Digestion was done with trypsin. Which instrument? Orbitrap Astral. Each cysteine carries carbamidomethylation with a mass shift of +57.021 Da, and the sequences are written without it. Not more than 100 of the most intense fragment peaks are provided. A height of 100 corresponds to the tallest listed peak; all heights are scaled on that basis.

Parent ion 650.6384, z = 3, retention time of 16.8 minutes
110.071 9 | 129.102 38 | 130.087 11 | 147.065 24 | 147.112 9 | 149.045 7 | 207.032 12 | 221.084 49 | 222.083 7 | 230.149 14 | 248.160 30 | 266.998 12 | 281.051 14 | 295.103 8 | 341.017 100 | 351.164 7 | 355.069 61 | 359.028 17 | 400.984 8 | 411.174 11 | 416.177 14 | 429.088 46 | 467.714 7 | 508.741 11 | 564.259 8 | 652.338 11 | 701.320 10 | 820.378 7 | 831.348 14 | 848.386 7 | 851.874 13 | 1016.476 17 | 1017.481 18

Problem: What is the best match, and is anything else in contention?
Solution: TKFM[Oxidation]HCLPAFHNSDTK [very strong]

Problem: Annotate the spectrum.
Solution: 147.112: y1 | 248.160: y2 | 564.259: y5 | 701.320: y6 | 351.164: y6++ | 848.386: y7 | 1016.476: y9 | 508.741: y9++ | 230.149: b2 | 411.174: b6++ | 467.714: b7++ | 851.874: b14++ | 129.102: y1-H2O | 130.087: y1-NH3 | 110.071: H immonium | 1017.481: y9 13C